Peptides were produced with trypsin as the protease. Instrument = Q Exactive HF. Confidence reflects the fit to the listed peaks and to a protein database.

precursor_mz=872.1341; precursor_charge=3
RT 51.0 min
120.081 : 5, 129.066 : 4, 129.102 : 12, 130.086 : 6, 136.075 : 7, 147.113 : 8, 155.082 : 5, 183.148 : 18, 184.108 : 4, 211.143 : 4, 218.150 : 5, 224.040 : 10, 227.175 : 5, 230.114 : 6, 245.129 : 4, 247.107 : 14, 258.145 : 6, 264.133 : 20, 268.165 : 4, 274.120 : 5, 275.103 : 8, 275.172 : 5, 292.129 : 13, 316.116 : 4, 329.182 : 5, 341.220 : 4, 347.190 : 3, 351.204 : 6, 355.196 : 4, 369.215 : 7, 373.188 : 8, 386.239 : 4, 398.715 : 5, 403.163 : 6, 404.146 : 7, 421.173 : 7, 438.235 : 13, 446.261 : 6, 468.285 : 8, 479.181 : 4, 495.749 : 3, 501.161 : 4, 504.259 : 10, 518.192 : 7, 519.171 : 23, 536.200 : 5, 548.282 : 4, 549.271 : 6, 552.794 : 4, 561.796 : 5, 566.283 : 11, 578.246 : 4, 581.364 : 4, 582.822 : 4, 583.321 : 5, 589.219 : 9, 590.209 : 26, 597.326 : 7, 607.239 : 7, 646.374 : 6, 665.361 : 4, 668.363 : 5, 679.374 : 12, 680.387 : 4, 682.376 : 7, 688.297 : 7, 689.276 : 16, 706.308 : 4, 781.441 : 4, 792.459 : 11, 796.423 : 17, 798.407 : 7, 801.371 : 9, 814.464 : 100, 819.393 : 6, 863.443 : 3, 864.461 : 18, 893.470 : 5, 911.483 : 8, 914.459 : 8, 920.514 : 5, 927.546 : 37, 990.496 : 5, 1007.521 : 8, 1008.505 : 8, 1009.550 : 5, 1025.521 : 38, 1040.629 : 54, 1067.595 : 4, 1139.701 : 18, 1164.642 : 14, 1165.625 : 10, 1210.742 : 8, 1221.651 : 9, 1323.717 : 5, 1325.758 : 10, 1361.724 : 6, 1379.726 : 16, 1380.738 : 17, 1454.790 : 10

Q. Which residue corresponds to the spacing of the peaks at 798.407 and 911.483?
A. The match is leucine or isoleucine (L/I): gap 113.076, residue mass 113.084.

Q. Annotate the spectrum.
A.
imm F: 120.081
b(2)+: 129.066
y(1)-H2O+: 129.102
y(1)-NH3+: 130.086
imm Y: 136.075
y(1)+: 147.113
b(3)+: 230.114
y(2)-NH3+: 258.145
PIG internal: 268.165
y(2)+: 275.172
IGTG internal: 329.182
PEK internal: 355.196
PIGT internal: 369.215
PFQ internal: 373.188
y(3)+: 438.235
b(10)-H2O++: 504.259
y(4)-H2O+: 548.282
y(4)-NH3+: 549.271
b(11)-H2O++: 552.794
b(11)++: 561.796
y(4)+: 566.283
y(9)++: 582.822
y(9)++ M+1: 583.321
b(7)-H2O+: 665.361
y(5)+: 679.374
PEKVDL internal: 682.376
y(6)+: 792.459
b(8)+: 798.407
b(9)-H2O+: 893.470
b(9)+: 911.483
y(7)+: 920.514
b(10)-H2O+: 1007.521
b(10)-NH3+: 1008.505
b(10)+: 1025.521
y(8)+: 1067.595
y(9)+: 1164.642
y(10)+: 1221.651
y(12)-H2O+: 1361.724
y(12)+: 1379.726
y(12)+ M+1: 1380.738

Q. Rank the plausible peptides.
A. AGTPEKVDLNPIGTGPFQLLQYQK, 0.99